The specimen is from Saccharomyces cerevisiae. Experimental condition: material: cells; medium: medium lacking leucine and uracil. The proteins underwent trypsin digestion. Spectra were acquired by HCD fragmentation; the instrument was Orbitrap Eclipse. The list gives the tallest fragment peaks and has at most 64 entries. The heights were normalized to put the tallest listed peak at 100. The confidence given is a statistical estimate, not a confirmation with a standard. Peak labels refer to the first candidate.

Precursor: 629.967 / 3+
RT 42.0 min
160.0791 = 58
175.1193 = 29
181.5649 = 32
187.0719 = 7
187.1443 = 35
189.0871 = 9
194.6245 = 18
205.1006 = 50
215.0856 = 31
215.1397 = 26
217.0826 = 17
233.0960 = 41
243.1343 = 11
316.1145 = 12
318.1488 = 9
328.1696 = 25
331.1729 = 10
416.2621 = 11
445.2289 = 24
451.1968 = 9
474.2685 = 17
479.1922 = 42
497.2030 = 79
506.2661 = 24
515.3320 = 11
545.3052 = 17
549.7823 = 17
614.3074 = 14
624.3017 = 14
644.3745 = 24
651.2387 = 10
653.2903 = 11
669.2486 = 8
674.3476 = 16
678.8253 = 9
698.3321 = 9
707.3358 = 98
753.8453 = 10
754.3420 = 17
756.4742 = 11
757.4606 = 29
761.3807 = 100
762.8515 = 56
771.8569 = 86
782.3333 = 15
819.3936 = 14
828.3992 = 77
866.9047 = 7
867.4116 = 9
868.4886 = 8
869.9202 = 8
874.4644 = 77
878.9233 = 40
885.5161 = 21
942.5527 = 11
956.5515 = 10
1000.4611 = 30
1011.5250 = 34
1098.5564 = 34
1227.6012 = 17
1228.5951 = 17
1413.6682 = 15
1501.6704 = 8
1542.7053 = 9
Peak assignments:
- y1, 175.12
- internal-EG, 187.07
- internal-TI-CO, 187.14
- internal-ES-CO, 189.09
- a2, 205.10
- b2-H2O, 215.09
- internal-TI, 215.14
- internal-ES, 217.08
- b2, 233.10
- internal-IE, 243.13
- internal-EGE, 316.11
- b3-H2O, 328.17
- y3, 416.26
- y8^2+, 506.27
- y4, 545.31
- y9^2+, 549.78
- y10^2+, 614.31
- y5, 674.35
- y11^2+, 678.83
- y12-H2O^2+, 698.33
- y12^2+, 707.34
- y6, 761.38
- y13-H2O^2+, 762.85
- y13^2+, 771.86
- y14-H2O^2+, 819.39
- y14^2+, 828.40
- y15-H2O^2+, 869.92
- y7, 874.46
- y15^2+, 878.92
- y8, 1011.53
- y9, 1098.56
- y10, 1227.60
- y10 M+1, 1228.60
- y12, 1413.67
- y13, 1542.71
ID: MTIEGEESHLSEEQLR
How sure: secure, 99%
Lower-ranked matches: none in contention
Calculated monoisotopic mass: 1886.8680 Da; Matched intensity: 66%; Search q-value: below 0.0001; Protein: RNA-binding protein MRN1 (MRN1, Q08925); Position in protein: 299-314; Protein's organism: Saccharomyces cerevisiae